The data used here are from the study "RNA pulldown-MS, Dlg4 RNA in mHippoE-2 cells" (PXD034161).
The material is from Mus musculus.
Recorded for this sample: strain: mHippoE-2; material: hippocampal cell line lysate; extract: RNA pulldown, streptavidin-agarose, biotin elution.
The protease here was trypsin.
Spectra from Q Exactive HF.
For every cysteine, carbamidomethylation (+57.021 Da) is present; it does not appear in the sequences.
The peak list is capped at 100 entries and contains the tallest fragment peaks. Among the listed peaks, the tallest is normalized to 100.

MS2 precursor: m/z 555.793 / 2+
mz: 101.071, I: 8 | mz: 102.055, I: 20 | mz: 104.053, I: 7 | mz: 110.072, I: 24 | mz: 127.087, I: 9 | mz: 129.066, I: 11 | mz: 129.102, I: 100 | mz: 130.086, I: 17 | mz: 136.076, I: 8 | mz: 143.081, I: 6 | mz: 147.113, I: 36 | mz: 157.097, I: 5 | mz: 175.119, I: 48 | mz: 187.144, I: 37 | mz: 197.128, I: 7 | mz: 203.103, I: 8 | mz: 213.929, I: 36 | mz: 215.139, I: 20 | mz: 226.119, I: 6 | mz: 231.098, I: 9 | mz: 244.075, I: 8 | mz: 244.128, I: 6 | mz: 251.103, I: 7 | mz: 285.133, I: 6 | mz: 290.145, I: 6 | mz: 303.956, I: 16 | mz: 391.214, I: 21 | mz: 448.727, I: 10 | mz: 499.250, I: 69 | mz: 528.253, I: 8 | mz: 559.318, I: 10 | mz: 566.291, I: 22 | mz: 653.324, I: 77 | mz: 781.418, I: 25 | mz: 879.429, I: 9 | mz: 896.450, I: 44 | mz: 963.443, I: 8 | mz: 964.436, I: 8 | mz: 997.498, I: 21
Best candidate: ITDKSYIDR (99%)
Mods: none
Molecular formula: C48H79N13O17
Matched intensity: 54%
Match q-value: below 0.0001
Protein's organism: Mus musculus
Measured neutral mass: 1109.571 Da
Order not shown by the fragments: Y6-I7
Marked peaks: 175.119: y1, 290.145: y2, 566.291: y4, 653.324: y5, 781.418: y6, 391.214: y6(2+), 896.450: y7, 448.727: y7(2+), 997.498: y8, 499.250: y8(2+), 215.139: b2, 879.429: y7-NH3, 197.128: b2-H2O, 187.144: a2, 244.128: internal DK, 251.103: internal SY, 136.076: imm(Y)